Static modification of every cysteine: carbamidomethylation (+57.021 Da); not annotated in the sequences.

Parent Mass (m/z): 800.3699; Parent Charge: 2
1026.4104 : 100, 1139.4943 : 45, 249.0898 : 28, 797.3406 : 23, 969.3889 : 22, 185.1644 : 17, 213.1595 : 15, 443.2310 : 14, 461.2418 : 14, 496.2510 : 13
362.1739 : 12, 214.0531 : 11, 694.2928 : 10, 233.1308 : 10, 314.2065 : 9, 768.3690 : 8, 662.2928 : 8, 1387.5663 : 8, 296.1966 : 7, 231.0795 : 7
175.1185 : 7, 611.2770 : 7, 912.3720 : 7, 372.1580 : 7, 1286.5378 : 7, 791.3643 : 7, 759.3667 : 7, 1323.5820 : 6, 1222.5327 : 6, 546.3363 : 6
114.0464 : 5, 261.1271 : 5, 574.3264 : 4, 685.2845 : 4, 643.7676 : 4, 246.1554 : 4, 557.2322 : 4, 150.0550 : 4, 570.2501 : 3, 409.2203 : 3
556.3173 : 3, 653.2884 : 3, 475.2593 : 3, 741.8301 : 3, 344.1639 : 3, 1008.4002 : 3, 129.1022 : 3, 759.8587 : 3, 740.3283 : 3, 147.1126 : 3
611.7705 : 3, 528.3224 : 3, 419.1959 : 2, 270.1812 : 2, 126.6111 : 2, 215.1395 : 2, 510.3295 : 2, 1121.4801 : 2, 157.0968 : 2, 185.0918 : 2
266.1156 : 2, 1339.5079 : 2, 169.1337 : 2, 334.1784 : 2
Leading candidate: VLTM(+15.99)IGGDGEDSYAR [confident]
PTMs: oxidation on M4
Calculated monoisotopic mass: 1598.7246 Da
Backbone bonds with an ion: 12 of 14
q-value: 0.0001
From protein: Uncharacterized protein (AXG93_1104s1080, A0A176WNP7)
Position in protein: 16-30
Neutral mass: 1598.725 Da
Order not shown by the fragments: V1-L2, G9-E10
Fragment ions:
175.1185 y_1
246.1554 y_2
409.2203 y_3
496.2510 y_4
611.2770 y_5
797.3406 y_7
912.3720 y_8
969.3889 y_9
1026.4104 y_10
1139.4943 y_11
570.2501 y_11(2+)
1286.5378 y_12
643.7676 y_12(2+)
1387.5663 y_13
694.2928 y_13(2+)
213.1595 b_2
314.2065 b_3
461.2418 b_4
574.3264 b_5
1008.4002 y_10-H2O
1121.4801 y_11-H2O
1222.5327 y_12-CH4SO
611.7705 y_12-CH4SO(2+)
1323.5820 y_13-CH4SO
662.2928 y_13-CH4SO(2+)
685.2845 y_13-H2O(2+)
741.8301 y_14-H2O(2+)
296.1966 b_3-H2O
443.2310 b_4-H2O
510.3295 b_5-CH4SO
556.3173 b_5-H2O
185.1644 a_2
768.3690 parent-CH4SO(2+)
791.3643 parent-H2O(2+)
215.1395 int. LT
231.0795 int. TM(+15.99)-H2O
233.1308 int. M(+15.99)I-CO
249.0898 int. TM(+15.99)
261.1271 int. M(+15.99)I
344.1639 int. LTM(+15.99)-H2O
362.1739 int. LTM(+15.99)
419.1959 int. TM(+15.99)IG
475.2593 int. LTM(+15.99)I

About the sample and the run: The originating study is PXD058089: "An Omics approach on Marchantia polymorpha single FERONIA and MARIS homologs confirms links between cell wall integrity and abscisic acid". organism=Marchantia polymorpha. The sample: run type: fraction series; material: thallus with rhizoids; pooled conditions: Tak-1, Tak-2, Mpfer-1, Mpmri-1; extract: strong cation exchange fractionation; fraction: SCX fraction 5. Proteolytic enzyme: trypsin. The fragmentation method was HCD, and the measurements were made on Q Exactive Plus.